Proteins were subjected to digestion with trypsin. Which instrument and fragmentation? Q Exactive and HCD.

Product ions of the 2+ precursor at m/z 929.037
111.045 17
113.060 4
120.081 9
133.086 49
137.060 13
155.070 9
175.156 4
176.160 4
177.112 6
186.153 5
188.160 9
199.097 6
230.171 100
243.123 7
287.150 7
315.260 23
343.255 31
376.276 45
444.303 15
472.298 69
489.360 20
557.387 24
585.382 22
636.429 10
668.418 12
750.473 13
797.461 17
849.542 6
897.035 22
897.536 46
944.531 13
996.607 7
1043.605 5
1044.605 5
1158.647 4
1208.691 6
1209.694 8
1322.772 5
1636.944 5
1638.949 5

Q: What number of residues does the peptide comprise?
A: Residue count: 11.

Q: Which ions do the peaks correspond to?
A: y1 +K[TMT6plex] 376.28; y2 +L 489.36; y3 +F 636.43; y4 +N 750.47; y5 +V 849.54; y6 +F 996.61; b1 +[TMT6plex]-L 343.26; b2 +E 472.30; b3 +I 585.38; y8-CH4SO 1208.69; b4-CH4SO 668.42; b5-CH4SO 797.46; b6-CH4SO 944.53; b7-CH4SO 1043.61; a1 315.26; a2 444.30; a3 557.39; p-CH4SO^2 897.04; imm F 120.08; tag ion 230.17; p-CH4SO^2 M+1 897.54; b7-CH4SO M+1 1044.61; y8-CH4SO M+1 1209.69

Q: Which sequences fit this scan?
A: [TMT6plex]-LEIM[Oxidation]EFVNFLK[TMT6plex]
Estimated confidence: 0.99
Other candidates: none found

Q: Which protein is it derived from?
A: Mitochondrial inner membrane m-AAA protease component AFG3L1 (Afg3l1, Q920A7), residues 310 to 320; number of other genes with the same peptide: 1.

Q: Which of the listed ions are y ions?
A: y1, y2, y3, y4, y5 and y6.

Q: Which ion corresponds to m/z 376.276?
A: Peak at m/z 376.276, assigned y1: the last residue (K), charge 1+.

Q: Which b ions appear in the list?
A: b1, b2 and b3.